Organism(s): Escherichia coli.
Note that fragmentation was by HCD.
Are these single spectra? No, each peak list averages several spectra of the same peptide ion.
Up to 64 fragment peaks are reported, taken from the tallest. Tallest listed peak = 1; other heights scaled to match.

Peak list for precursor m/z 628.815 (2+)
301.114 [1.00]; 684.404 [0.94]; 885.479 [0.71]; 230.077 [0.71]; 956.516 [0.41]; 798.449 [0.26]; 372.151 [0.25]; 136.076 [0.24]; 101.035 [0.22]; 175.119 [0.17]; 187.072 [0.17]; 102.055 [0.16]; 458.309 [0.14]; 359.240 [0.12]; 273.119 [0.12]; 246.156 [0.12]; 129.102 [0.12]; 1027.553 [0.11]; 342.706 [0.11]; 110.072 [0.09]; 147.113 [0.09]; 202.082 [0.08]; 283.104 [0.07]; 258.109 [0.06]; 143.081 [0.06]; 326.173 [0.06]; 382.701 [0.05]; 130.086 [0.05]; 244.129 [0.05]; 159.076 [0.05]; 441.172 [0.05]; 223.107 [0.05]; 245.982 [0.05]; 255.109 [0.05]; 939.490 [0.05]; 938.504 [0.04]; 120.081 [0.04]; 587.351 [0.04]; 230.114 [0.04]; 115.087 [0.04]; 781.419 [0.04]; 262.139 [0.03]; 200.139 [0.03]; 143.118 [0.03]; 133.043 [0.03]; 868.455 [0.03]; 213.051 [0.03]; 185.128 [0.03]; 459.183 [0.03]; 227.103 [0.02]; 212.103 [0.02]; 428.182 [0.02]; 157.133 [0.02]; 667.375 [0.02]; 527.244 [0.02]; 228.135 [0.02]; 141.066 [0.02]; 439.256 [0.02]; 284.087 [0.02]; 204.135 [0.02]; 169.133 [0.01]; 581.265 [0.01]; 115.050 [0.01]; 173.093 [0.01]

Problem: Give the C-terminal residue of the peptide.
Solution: That is arginine (R).

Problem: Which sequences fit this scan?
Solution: (carb)-GEAASNPEVIAR (firm, 99%)

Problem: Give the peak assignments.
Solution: 101.04 is b1+; 102.06 is imm E; 115.09 is internal AA-CO; 141.07 is internal AS-H2O; 143.08 is internal AA; 157.13 is internal IA-CO; 159.08 is internal AS; 175.12 is y1+; 185.13 is internal IA; 202.08 is a2+; 212.10 is internal NP; 227.10 is internal PE; 230.08 is b2+; 230.11 is internal AAS; 246.16 is y2+; 273.12 is a3+; 283.10 is b3-H2O+; 301.11 is b3+; 326.17 is internal PEV; 342.71 is y6++; 359.24 is y3+; 372.15 is b4+; 428.18 is internal SNPE; 439.26 is internal PEVI; 441.17 is b5-H2O+; 458.31 is y4+; 459.18 is b5+; 587.35 is y5+; 667.38 is y6-NH3+; 684.40 is y6+; 781.42 is y7-NH3+; 798.45 is y7+; 868.46 is y8-NH3+; 885.48 is y8+; 938.50 is y9-H2O+; 939.49 is y9-NH3+; 956.52 is y9+; 1027.55 is y10+

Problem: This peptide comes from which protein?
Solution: Phosphoenolpyruvate carboxylase (ppc, P00864), residues 95 to 106.

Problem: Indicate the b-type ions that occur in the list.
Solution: b1, b2, b3, b4 and b5.

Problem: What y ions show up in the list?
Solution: y1, y2, y3, y4, y5, y6, y7, y8, y9 and y10.

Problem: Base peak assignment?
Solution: Ion b3+ is the peak at m/z 301.114: the first 3 residues (GEA), charge 1+.